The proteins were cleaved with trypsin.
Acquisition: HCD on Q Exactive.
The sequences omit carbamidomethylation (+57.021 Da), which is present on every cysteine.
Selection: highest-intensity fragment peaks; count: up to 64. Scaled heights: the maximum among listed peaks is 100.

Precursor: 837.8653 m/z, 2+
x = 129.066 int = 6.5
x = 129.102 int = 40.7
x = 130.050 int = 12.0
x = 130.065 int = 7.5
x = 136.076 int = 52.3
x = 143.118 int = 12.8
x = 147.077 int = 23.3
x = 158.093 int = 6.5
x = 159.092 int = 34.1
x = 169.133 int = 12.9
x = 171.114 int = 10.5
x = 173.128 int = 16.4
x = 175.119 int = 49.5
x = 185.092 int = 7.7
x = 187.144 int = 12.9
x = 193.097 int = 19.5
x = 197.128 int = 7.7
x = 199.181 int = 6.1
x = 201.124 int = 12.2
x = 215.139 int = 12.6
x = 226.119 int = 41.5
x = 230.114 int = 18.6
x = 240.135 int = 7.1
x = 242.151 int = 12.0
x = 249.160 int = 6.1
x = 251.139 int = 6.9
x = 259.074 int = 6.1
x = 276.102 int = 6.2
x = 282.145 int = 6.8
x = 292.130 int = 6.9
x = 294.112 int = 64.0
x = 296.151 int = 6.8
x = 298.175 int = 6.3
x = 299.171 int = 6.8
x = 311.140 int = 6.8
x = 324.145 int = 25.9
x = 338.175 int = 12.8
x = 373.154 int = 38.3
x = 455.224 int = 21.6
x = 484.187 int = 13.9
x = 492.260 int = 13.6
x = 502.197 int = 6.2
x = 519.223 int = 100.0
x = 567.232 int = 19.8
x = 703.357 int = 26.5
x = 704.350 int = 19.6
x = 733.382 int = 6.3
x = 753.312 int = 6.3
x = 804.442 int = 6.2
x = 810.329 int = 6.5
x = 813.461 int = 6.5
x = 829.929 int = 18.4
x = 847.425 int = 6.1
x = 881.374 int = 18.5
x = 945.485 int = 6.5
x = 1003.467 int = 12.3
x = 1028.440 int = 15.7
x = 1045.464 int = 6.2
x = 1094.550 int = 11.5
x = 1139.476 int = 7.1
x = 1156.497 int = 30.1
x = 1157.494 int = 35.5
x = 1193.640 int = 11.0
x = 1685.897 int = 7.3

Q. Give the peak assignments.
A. [(129.066, "y1-H2O"), (130.050, "y1-NH3"), (147.077, "y1"), (159.092, "Imm-W"), (230.114, "y2-CH4SO"), (276.102, "y2-H2O"), (294.112, "y2"), (296.151, "a2"), (324.145, "b2"), (373.154, "int EWG"), (455.224, "y4-CH4SO"), (502.197, "y4-NH3"), (519.223, "y4"), (567.232, "b4"), (753.312, "b5"), (810.329, "b6"), (881.374, "b7"), (1028.440, "b8"), (1139.476, "b9-NH3"), (1156.497, "b9"), (1157.494, "b9 isotope")]

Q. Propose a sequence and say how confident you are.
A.
#1 HWNEWGAFQPQM[Oxidation]Q | 99%

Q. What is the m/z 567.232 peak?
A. The m/z 567.232 peak is b4, meaning the first 4 residues (HWNE), charge 1+.

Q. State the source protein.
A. Beta-crystallin B1 (CRYBB1, P53674), residues 215 to 227.